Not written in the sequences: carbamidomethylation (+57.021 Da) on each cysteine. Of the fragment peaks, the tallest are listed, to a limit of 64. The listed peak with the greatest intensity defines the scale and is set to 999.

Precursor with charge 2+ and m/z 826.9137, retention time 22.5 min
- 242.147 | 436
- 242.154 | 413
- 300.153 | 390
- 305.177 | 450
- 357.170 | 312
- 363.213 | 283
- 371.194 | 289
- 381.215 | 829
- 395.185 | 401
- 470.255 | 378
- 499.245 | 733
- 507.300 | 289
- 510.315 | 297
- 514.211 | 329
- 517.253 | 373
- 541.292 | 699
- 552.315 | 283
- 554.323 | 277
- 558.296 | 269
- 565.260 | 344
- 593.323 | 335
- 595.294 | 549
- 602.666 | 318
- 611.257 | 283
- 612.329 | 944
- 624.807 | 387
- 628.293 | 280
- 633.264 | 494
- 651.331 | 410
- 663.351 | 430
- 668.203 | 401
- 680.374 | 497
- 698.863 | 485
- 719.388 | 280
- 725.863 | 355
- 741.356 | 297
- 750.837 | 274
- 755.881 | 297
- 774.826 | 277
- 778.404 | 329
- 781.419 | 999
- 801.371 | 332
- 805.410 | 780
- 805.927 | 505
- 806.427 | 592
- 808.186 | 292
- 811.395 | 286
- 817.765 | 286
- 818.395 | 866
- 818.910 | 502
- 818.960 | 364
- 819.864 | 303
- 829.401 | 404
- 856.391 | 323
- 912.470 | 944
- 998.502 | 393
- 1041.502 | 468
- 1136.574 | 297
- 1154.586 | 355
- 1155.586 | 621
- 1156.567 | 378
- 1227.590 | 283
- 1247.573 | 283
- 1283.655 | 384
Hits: {"AADLQLEMTQK[Carbamyl]PHK": 0.90}
Monoisotopic mass: 1651.8352 Da | Matched intensity: 39% | Bonds covered: 9 of 13 | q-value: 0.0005 | Precursor neutral mass: 1651.813 Da | Stretches of unproven order: D3-L4, P12-K14
Peak labels: 300.153: int ADL | 357.170: int DLQ | 363.213: y3-H2O | 371.194: b4 | 381.215: y3 | 470.255: int DLQL | 499.245: b5 | 552.315: y4 | 595.294: b6-NH3 | 612.329: b6 | 628.293: b11-NH3(2+) | 663.351: y5-NH3 | 680.374: y5 | 741.356: b7 | 755.881: y12(2+) | 781.419: y6 | 818.395: parent-NH3(2+) | 912.470: y7 | 1041.502: y8 | 1136.574: y9-H2O | 1154.586: y9

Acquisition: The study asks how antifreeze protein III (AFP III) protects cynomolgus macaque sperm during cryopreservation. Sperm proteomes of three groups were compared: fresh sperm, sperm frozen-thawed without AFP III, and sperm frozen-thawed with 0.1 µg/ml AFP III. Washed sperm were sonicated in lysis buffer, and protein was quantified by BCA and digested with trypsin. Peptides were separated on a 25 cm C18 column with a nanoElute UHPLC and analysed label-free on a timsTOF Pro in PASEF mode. Conditions of this sample: organism: Macaca fascicularis; material: sperm. Proteins were digested with trypsin. Acquired on timsTOF Pro.